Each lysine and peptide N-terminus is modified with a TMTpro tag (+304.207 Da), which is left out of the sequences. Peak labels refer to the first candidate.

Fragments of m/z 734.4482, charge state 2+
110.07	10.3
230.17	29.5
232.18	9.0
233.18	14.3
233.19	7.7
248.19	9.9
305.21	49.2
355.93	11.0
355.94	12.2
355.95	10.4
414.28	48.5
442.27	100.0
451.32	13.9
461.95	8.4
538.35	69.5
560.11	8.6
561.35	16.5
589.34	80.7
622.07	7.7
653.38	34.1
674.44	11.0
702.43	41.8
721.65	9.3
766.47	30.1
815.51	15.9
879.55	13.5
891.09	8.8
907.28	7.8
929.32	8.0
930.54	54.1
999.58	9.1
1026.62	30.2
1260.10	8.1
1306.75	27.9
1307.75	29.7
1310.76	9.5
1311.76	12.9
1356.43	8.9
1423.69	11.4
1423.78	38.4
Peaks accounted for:
| m/z | ion |
|---|---|
| 451.32 | y1 +K |
| 538.35 | y2 +S |
| 653.38 | y3 +D |
| 766.47 | y4 +L |
| 879.55 | y5 +L |
| 1026.62 | y6 +F |
| 442.27 | b1 +H |
| 589.34 | b2 +F |
| 702.43 | b3 +L |
| 815.51 | b4 +L |
| 930.54 | b5 +D |
| 414.28 | a1 |
| 561.35 | a2 |
| 674.44 | a3 |
| 110.07 | imm H |
| 305.21 | cleaved tag |
Interpretation: HFLLDSK 99%
Molecular formula: C56[13C]14H112N12[15N]4O17; Explained intensity: 66%; Cleavages seen: 6 of 6; Source protein: Aminopeptidase N (Anpep, P97449); Location: 565-571; Protein's organism: Mus musculus; Order not fixed by the main ion series: none

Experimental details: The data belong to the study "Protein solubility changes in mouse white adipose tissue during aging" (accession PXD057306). The biological source of the sample is Mus musculus. Proteolysis was carried out with trypsin. Instrument: Q Exactive HF, HCD.